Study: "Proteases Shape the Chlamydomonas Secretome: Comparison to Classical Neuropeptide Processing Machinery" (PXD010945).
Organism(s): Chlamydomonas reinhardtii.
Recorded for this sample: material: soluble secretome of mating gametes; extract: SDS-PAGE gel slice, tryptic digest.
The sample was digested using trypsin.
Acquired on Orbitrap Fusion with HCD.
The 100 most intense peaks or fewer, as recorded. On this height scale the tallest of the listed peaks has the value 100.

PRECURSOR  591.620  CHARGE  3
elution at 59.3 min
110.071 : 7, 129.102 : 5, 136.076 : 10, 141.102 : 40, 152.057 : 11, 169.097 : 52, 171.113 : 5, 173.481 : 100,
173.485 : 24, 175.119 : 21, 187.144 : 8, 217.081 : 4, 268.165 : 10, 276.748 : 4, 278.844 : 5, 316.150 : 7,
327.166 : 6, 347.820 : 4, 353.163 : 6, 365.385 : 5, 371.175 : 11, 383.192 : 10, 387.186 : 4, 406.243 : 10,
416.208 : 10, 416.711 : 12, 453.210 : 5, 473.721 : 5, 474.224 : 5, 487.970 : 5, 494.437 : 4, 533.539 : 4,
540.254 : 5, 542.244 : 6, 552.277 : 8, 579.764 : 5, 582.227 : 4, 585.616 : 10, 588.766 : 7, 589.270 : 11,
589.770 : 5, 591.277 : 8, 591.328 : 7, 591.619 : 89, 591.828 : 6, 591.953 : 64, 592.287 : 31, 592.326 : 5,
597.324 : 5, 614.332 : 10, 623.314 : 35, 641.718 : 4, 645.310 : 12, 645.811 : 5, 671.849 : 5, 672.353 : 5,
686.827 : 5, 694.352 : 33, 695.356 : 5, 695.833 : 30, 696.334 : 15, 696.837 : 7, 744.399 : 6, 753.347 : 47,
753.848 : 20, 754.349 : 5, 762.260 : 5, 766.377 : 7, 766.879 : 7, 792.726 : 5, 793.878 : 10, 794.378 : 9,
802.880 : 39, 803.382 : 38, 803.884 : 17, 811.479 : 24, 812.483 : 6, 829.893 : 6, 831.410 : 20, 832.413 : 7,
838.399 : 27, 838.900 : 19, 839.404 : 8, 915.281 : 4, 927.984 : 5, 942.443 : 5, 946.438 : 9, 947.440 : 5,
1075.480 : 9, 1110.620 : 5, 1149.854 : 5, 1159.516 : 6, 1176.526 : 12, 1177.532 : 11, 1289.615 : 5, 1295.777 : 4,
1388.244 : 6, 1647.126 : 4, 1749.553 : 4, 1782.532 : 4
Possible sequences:
  PAVDTLTEDHAAVYDR, probability 0.99
Modifications: none
Monoisotopic mass: 1771.8377 Da
Bonds covered: 14 of 15
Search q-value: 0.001
Protein: THIF-type NAD/FAD binding fold domain-containing protein (CHLRE_09g408550v5, A0A2K3DFH6)
Taxon: Chlamydomonas reinhardtii
Observed mass: 1771.838 Da
Termini: one end was not made by the enzyme
Order not fixed by the main ion series: Y14-D15
Annotated peaks:
* 175.12 = y1
* 453.21 = y3
* 552.28 = y4
* 623.31 = y5
* 694.35 = y6
* 831.41 = y7
* 416.21 = y7^2
* 946.44 = y8
* 473.72 = y8^2
* 1075.48 = y9
* 1176.53 = y10
* 588.77 = y10^2
* 1289.62 = y11
* 645.31 = y11^2
* 695.83 = y12^2
* 753.35 = y13^2
* 802.88 = y14^2
* 838.40 = y15^2
* 169.10 = b2
* 268.17 = b3
* 383.19 = b4
* 597.32 = b6
* 942.44 = b9
* 540.25 = b10^2
* 579.76 = y10-18^2
* 686.83 = y12-18^2
* 793.88 = y14-18^2
* 829.89 = y15-17^2
* 141.10 = a2
* 585.62 = p-18^3
* 591.62 = p^3
* 171.11 = internal AV
* 217.08 = internal DT
* 316.15 = internal VDT
* 387.19 = internal AVDT
* 110.07 = immonium H
* 136.08 = immonium Y
* 474.22 = y8^2+i
* 589.27 = y10^2+i
* 589.77 = y10^2+2i
* 591.95 = p^3+i
* 592.29 = p^3+2i
* 645.81 = y11^2+i
* 695.36 = y6+i
* 696.33 = y12^2+i
* 696.84 = y12^2+2i
* 753.85 = y13^2+i
* 754.35 = y13^2+2i
* 794.38 = y14-18^2+i
* 803.38 = y14^2+i
* 803.88 = y14^2+2i
* 832.41 = y7+i
* 838.90 = y15^2+i
* 839.40 = y15^2+2i
* 947.44 = y8+i
* 1177.53 = y10+i